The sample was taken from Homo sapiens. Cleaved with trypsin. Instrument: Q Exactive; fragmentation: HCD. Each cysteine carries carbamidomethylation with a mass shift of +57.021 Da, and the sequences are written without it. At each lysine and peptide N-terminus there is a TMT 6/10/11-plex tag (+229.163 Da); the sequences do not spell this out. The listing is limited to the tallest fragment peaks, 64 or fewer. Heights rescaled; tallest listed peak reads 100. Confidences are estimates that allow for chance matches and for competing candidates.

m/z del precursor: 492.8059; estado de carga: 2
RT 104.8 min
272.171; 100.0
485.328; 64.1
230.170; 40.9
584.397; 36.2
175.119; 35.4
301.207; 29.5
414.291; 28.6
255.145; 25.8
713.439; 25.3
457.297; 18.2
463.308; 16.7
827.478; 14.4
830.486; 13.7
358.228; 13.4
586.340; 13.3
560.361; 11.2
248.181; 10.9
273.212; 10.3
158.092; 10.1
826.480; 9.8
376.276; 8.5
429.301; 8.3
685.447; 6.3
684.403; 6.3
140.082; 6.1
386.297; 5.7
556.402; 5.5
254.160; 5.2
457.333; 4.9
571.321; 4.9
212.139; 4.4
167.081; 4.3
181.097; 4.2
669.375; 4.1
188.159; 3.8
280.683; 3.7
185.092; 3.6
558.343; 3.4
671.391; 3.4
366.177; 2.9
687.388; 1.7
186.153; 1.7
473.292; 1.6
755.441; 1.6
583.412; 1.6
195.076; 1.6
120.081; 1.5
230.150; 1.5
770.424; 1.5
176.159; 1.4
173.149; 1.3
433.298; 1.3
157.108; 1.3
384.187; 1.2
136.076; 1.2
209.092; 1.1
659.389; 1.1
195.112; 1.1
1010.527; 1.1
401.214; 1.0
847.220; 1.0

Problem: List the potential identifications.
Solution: ALAVEPR
Chance of being right: 99%
Other possibilities: none

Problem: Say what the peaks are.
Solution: 157.108 (y(1)-18); 158.092 (y(1)-17); 175.119 (y(1)); 230.170 (tag ion); 254.160 (y(2)-18); 255.145 (y(2)-17); 272.171 (y(2)); 273.212 (a(1)); 301.207 (b(1)); 384.187 (y(3)-17); 386.297 (a(2)); 401.214 (y(3)); 414.291 (b(2)); 457.333 (a(3)); 485.328 (b(3)); 556.402 (a(4)); 571.321 (y(5)); 584.397 (b(4)); 684.403 (y(6)); 685.447 (a(5)); 713.439 (b(5))

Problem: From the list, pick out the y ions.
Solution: y1, y2, y3, y5 and y6.

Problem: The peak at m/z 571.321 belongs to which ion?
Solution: Ion y(5) is the peak at m/z 571.321: the last 5 residues (AVEPR), charge 1+.